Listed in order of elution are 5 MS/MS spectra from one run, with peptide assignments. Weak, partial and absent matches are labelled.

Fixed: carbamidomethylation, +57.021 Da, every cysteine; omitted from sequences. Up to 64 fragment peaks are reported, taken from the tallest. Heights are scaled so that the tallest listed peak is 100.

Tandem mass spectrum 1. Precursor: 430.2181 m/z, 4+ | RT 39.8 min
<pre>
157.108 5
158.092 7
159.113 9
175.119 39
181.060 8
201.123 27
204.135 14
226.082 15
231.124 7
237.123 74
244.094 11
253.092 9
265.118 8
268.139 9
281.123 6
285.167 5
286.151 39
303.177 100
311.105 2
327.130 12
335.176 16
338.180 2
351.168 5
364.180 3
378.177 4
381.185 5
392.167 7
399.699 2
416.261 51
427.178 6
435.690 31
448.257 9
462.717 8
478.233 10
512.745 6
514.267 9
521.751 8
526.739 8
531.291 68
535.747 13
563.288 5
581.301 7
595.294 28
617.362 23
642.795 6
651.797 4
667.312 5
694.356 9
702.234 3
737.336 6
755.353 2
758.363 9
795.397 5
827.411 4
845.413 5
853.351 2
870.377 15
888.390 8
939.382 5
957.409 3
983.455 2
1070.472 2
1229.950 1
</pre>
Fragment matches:
mz,ion
175.119,y1
303.177,y2
416.261,y3
531.291,y4
244.094,b2
888.390,b7
651.797,b11++
157.108,y1-H2O
158.092,y1-NH3
285.167,y2-H2O
286.151,y2-NH3
514.267,y4-NH3
226.082,b2-H2O
327.130,b3-H2O
755.353,b6-H2O
378.177,b6-H2O++
870.377,b7-H2O
435.690,b7-H2O++
983.455,b8-H2O
1070.472,b9-H2O
535.747,b9-H2O++
642.795,b11-H2O++
201.123,int. IS
237.123,int. TY-CO
253.092,int. HD
265.118,int. TY
381.185,int. KHD
Putative peptide: ENTYKHDISVDIQR
Match probability: 90%
Molecular formula: C73H116N22O26

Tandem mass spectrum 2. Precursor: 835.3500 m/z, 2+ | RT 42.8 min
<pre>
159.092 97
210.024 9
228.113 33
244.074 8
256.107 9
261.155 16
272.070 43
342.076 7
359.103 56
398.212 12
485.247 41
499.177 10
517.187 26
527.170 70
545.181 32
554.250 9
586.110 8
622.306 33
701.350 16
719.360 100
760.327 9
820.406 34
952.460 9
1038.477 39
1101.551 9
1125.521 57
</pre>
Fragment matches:
mz,ion
261.155,y2
398.212,y3
485.247,y4
622.306,y5
719.360,y6
820.406,y7
1038.477,y9
272.070,b2
359.103,b3
545.181,b4
701.350,y6-H2O
554.250,y10-H2O++
342.076,b3-NH3
527.170,b4-H2O
244.074,a2
517.187,a4
159.092,immonium W
Putative peptide: CQ[Ammonia-loss]SWSSMTPHSHNK
Match probability: 75%

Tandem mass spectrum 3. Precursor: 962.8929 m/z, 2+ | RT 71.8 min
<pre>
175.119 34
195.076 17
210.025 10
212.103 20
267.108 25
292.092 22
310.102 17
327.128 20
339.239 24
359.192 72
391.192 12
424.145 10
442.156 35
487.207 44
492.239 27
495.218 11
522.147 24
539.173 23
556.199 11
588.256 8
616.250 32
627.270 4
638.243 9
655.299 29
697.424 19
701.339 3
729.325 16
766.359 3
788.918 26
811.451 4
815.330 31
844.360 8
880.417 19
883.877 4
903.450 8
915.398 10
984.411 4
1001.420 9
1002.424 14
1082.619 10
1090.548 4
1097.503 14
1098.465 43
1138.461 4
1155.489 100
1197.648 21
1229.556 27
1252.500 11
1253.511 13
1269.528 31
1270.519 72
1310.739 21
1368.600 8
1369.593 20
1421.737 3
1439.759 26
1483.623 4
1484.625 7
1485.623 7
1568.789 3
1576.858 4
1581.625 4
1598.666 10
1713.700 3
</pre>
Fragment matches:
mz,ion
175.119,y1
391.192,y3
492.239,y4
655.299,y5
815.330,y6
1001.420,y7
1098.465,y8
1155.489,y9
1270.519,y10
1369.593,y11
1484.625,y12
1598.666,y13
1713.700,y14
212.103,b2
327.128,b3
556.199,b5
1138.461,y9-NH3
1252.500,y10-H2O
1253.511,y10-NH3
1581.625,y13-NH3
195.076,b2-NH3
310.102,b3-NH3
424.145,b4-NH3
539.173,b5-NH3
638.243,b6-NH3
442.156,int. PDND
1485.623,y12 isotope
Putative peptide: NPDNDVN[Deamidated]GPWCYTTDR
Match probability: 98%
Molecular formula: C80H113N23O31S

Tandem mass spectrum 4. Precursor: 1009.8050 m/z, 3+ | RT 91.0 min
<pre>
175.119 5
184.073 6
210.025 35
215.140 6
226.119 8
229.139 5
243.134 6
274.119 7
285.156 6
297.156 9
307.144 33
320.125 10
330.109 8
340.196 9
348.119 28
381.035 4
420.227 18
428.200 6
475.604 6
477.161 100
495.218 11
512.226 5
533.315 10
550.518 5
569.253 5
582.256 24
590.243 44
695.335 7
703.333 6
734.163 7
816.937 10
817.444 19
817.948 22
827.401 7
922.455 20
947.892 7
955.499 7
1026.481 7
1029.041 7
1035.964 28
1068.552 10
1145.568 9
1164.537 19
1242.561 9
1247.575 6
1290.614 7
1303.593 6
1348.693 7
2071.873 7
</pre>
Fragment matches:
mz,ion
495.218,y4
582.256,y5
695.335,y6
1026.481,y9
1035.964,y20++
1164.537,y23++
512.226,b7-H2O
569.253,b8-H2O
Putative peptide: GMGGLGGGLGSLGGGDFTSTGHQTTQ[Deamidated]ISSCTK
Match probability: 40%
Competing matches: GMGGLGGGLGSLGGGDFTSTGHQTTQISSCTK with an M+1 precursor [10%]

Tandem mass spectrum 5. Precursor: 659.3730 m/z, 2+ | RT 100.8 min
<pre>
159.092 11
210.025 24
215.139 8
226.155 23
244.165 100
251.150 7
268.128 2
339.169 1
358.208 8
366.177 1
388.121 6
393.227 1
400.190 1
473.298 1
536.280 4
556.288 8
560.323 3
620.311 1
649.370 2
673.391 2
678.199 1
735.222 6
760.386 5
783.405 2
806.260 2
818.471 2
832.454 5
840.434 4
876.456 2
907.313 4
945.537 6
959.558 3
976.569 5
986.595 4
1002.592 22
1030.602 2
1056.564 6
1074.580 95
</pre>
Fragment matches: none made
Putative peptide: not identified

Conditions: The sample was taken from Salmo salar. Sample conditions: material: blood plasma. The protein sample was treated with trypsin for digestion. Mass spectrometer used: Q Exactive.